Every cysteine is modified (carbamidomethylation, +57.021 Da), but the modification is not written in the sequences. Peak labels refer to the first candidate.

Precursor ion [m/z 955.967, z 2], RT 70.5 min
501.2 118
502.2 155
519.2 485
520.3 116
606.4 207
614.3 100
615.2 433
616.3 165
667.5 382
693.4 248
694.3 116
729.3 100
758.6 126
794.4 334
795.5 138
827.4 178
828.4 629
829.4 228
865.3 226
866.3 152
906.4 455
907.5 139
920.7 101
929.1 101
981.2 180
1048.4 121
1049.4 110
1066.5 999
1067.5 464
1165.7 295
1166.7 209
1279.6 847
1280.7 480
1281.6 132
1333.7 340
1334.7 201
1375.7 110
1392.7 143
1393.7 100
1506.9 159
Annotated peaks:
y6: 606.4
y7: 693.4
y8: 794.4
y9: 865.3
y11: 1066.5
y12: 1165.7
y13: 1279.6
y14: 1392.7
y15: 1506.9
y11-H2O: 1048.4
b4-H2O: 501.2
b5-H2O: 614.3
b5-NH3: 615.2
b6-NH3: 729.3
b7-H2O: 827.4
b7-NH3: 828.4
b4-NH3 or y5-NH3: 502.2
b4 or y5: 519.2
y14-NH3 or b13-NH3: 1375.7
b5-NH3 iso1: 616.3
y7 iso1: 694.3
y8 iso1: 795.5
b7-NH3 iso1: 829.4
y9 iso1: 866.3
y11 iso1: 1067.5
y12 iso1: 1166.7
y13 iso1: 1280.7
y14 iso1: 1393.7
Candidates:
* QEFNINVNSATSSPGAFK (confidence 99%)
Modifications: none
Molecular formula: C83H127N23O29
Calculated mass: 1909.9170 Da
Cleavages seen: 9 of 17
Precursor neutral mass: 1909.919 Da

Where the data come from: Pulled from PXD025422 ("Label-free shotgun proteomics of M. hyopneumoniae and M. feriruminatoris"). The study covers Mesomycoplasma hyopneumoniae 232 and Mycoplasma feriruminatoris. Experimental condition: strain: 232; material: cells; medium: Hayflick medium without glucose with 0.5% sodium pyruvate; time: 48 h growth. For digestion, trypsin was used. Tandem mass spectra were obtained on LTQ Orbitrap Velos by means of CID fragmentation. MS2 resolution: low (0.5 m/z tolerance).